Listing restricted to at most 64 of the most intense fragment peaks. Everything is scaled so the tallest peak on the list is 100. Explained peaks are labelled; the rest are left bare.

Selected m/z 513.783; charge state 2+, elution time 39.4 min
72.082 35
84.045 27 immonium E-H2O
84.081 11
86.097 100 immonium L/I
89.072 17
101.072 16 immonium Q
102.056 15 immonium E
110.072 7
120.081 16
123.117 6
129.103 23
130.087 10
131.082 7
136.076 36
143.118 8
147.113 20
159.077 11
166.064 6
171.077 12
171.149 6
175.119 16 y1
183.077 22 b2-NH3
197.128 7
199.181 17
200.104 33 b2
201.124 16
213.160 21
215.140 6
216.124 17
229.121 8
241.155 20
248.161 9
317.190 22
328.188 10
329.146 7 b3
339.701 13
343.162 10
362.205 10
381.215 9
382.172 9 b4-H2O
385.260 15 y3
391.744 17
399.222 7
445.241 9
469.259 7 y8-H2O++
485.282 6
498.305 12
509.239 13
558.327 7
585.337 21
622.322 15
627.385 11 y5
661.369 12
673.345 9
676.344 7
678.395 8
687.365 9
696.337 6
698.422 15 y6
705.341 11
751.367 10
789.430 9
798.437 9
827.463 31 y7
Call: AQEALEPLR (confident, 99%)
Modifications: none | Bonds covered: 5 of 8 | Protein match: Rubredoxin-like domain-containing protein (Esi_0069_0074, D8LRN9) | Protein positions: 290-298 | Protein's organism: Ectocarpus siliculosus | Precursor neutral mass: 1025.551 Da | Residues whose order the peaks leave open: A1-Q2, L5-E6, P7-L8

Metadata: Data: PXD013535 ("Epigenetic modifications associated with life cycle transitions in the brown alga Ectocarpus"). Species: Ectocarpus siliculosus. Sample details: strain: Ec32; material: histones from isolated nuclei; extract: acid-extracted histones, SDS-PAGE gel band, protease digest. The peptides come from proteins digested with trypsin. Run on Q Exactive HF-X, fragmented with HCD.